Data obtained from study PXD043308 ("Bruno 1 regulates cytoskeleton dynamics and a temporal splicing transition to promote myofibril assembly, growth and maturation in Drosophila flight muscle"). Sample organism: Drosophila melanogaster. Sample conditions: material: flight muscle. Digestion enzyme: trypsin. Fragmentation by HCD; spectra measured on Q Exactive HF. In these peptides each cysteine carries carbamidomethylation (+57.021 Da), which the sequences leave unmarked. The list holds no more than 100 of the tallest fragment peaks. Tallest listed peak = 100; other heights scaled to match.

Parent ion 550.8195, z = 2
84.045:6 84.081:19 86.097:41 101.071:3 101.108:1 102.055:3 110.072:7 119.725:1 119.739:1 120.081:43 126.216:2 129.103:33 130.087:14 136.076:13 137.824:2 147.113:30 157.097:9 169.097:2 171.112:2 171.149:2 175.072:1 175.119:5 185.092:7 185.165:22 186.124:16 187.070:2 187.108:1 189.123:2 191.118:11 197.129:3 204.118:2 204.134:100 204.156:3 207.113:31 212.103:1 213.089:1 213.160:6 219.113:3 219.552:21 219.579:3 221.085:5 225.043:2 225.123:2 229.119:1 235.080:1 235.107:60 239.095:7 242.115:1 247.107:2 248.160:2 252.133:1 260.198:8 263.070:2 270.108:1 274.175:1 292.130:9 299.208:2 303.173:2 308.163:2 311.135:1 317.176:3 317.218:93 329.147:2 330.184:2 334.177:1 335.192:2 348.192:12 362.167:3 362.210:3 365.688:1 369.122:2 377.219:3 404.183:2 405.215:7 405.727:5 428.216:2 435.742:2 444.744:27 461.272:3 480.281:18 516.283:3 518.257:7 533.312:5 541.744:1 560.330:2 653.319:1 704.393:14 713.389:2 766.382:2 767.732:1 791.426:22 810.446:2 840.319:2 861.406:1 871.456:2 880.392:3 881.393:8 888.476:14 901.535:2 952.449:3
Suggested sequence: VLPSGSVVNTK 99%
PTMs: none | Calculated mass: 1099.6237 Da | Precursor error: +0.7 ppm | Matched intensity: 29% | Protein match: Babos, isoform A (babos, Q9W258) | Taxon: Drosophila melanogaster | Observed mass: 1099.624 Da | Order taken from the database: V1-L2, G5-V7, V8-N9
Fragment ions: imm K-17 at 84.081, imm L/I at 86.097, imm K at 101.108, y1-18 at 129.103, y1-17 at 130.087, y1 at 147.113, a2 at 185.165, b2 at 213.160, internal PSG at 242.115, y2 at 248.160, internal PSGS at 329.147, internal PSGSV at 428.216, y9-18^2 at 435.742, y9^2 at 444.744, y4 at 461.272, y7 at 704.393, y8 at 791.426, y9-17 at 871.456, y9 at 888.476